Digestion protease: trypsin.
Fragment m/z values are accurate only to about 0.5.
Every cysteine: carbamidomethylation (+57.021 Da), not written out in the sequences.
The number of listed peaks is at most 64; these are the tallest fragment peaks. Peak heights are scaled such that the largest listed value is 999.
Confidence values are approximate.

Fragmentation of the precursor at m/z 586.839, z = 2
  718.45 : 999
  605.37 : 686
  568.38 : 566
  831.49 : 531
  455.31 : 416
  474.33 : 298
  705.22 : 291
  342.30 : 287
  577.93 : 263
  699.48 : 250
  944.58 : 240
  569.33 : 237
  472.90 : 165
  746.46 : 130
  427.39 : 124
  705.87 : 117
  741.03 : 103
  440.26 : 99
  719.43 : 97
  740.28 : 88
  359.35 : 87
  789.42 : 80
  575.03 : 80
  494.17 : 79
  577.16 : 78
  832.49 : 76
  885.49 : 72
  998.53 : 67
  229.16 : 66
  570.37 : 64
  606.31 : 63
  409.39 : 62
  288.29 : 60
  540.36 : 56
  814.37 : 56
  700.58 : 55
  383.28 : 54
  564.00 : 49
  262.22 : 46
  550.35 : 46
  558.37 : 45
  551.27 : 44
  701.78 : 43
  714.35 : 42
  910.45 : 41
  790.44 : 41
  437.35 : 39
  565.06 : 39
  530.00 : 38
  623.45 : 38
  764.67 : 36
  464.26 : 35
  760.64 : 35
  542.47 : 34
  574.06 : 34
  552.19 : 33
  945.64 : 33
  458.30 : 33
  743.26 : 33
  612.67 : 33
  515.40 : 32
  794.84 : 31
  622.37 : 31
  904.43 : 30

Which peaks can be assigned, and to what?
288.29 [y2], 359.35 [y3], 474.33 [y4], 605.37 [y5], 718.45 [y6], 831.49 [y7], 944.58 [y8], 472.90 [y8(2+)], 229.16 [b2], 342.30 [b3], 455.31 [b4], 568.38 [b5], 699.48 [b6], 885.49 [b8], 998.53 [b9], 437.35 [b4-H2O], 550.35 [b5-H2O], 427.39 [a4], 577.93 [p-H2O(2+)], 569.33 [b5 13C], 606.31 [y5 13C], 700.58 [b6 13C], 719.43 [y6 13C], 832.49 [y7 13C], 945.64 [y8 13C]

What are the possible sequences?
IDIIIMDALR (confidence 0.99)

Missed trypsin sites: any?
No missed cleavages.

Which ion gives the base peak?
The m/z 718.45 peak is y6, meaning the last 6 residues (IMDALR), charge 1+.

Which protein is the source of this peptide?
threonine--tRNA ligase (A0A8W8HP85), residues 534 to 543 (not unique: other genes encoding it, 9).